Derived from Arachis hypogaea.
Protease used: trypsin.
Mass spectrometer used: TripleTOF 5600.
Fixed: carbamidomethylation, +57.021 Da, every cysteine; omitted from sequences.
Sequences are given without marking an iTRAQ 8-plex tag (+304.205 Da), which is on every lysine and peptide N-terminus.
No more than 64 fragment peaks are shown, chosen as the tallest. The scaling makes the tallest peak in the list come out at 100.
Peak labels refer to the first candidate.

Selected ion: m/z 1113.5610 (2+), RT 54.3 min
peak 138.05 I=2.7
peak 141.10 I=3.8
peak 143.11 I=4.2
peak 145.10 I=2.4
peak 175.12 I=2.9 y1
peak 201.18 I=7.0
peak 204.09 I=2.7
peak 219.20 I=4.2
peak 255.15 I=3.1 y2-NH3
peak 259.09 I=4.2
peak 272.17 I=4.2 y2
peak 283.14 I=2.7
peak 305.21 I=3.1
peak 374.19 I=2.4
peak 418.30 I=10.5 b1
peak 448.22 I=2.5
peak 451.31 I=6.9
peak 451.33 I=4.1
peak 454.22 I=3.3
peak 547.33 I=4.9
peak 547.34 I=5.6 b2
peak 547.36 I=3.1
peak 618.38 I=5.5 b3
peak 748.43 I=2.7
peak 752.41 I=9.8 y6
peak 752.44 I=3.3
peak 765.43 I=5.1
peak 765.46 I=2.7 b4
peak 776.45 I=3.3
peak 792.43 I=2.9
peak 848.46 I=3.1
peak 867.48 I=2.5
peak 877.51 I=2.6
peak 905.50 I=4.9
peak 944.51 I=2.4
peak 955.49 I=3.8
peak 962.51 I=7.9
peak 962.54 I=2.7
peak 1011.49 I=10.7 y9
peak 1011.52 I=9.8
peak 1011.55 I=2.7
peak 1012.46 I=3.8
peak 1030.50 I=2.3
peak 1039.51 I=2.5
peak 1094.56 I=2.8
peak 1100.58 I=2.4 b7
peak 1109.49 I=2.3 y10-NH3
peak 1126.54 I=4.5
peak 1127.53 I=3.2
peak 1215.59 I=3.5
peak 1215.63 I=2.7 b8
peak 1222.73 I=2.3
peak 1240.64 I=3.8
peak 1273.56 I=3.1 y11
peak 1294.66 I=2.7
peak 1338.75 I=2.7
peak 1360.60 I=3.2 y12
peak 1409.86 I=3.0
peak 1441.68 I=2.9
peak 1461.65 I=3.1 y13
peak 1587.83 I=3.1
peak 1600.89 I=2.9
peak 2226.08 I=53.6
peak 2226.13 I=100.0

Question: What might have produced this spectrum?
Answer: LEAFTSFN[Deamidated]GSDFYGLPR (99%)

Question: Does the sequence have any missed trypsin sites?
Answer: The peptide contains none.